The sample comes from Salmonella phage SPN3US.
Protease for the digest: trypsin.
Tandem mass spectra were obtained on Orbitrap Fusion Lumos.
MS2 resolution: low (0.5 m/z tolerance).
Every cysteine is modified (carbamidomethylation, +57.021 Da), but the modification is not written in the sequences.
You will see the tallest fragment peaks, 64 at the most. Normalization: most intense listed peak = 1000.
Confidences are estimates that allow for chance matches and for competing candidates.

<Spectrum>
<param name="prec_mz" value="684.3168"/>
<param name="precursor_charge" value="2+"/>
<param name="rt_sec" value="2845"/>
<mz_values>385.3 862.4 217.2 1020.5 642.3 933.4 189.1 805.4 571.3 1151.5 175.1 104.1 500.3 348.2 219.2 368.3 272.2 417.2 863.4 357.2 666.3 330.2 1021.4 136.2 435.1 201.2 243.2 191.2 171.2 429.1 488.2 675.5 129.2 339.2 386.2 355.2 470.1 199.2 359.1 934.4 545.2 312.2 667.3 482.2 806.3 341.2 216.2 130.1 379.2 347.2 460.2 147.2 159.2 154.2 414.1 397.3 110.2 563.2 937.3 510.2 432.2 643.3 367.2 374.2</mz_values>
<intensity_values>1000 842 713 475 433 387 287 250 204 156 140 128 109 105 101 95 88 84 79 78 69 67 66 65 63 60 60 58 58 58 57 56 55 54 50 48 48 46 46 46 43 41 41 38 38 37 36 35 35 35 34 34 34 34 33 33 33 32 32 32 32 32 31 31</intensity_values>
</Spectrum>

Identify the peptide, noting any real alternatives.
  SEMSAGYAADPIR - 99%

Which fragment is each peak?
{"104.1": "immonium M", "136.2": "immonium Y", "175.1": "y1", "189.1": "a2", "199.2": "b2-H2O", "217.2": "b2", "330.2": "b3-H2O", "348.2": "b3", "367.2": "y3-H2O", "368.3": "y3-NH3", "385.3": "y3", "386.2": "y3 M+1", "417.2": "b4-H2O", "435.1": "b4", "482.2": "y4-H2O", "488.2": "b5-H2O", "500.3": "y4", "545.2": "b6-H2O", "563.2": "b6", "571.3": "y5", "642.3": "y6", "643.3": "y6 M+1", "805.4": "y7", "806.3": "y7 M+1", "862.4": "y8", "863.4": "y8 M+1", "933.4": "y9", "934.4": "y9 M+1", "1020.5": "y10", "1021.4": "y10 M+1", "1151.5": "y11"}